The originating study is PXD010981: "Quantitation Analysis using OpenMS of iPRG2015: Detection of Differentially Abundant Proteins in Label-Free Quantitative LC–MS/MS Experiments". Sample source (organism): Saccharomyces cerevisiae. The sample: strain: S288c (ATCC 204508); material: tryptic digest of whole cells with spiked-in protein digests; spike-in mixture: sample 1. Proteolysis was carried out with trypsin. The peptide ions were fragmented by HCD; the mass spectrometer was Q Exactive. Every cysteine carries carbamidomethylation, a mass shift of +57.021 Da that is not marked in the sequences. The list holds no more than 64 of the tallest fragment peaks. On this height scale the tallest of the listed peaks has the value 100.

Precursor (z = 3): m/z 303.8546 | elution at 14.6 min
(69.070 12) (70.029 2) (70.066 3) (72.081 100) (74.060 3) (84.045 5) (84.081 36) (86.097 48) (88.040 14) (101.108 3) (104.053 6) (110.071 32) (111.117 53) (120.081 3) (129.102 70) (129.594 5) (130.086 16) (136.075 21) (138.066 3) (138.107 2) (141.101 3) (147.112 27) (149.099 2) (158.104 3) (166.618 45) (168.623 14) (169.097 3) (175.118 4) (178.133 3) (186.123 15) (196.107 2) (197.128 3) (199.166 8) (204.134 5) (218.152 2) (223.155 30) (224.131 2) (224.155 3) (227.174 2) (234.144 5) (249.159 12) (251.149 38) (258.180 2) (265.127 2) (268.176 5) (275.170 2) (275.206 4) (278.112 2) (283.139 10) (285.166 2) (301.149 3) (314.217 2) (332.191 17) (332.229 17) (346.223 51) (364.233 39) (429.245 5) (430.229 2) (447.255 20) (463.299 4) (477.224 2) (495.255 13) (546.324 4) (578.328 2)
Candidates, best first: {"HIIVDGKK": "secure, 99%"}
Mods: none
Elemental formula: C41H72N12O11
Error: -2.6 ppm
Matched intensity: 74%
Taxon: Saccharomyces cerevisiae
Observed mass: 908.542 Da
Assignments:
ion	m/z
Imm-V	72.081
y1++	74.060
Imm-K-NH3	84.081
Imm-L/I	86.097
Imm-D	88.040
Imm-K	101.108
Imm-H	110.071
y1-H2O	129.102
y2-NH3++	129.594
y1-NH3	130.086
y2++	138.107
y1	147.112
y3-NH3++	158.104
y3++	166.618
int. GK	186.123
a2	223.155
y4++	224.131
a2 isotope	224.155
int. II	227.174
b2	251.149
y2-NH3	258.180
y2	275.206
int. DGK	301.149
y3-H2O	314.217
y3	332.229
b3-H2O	346.223
b3	364.233
y4-H2O	429.245
y4-NH3	430.229
y4	447.255
b4	463.299
y5	546.324
b5	578.328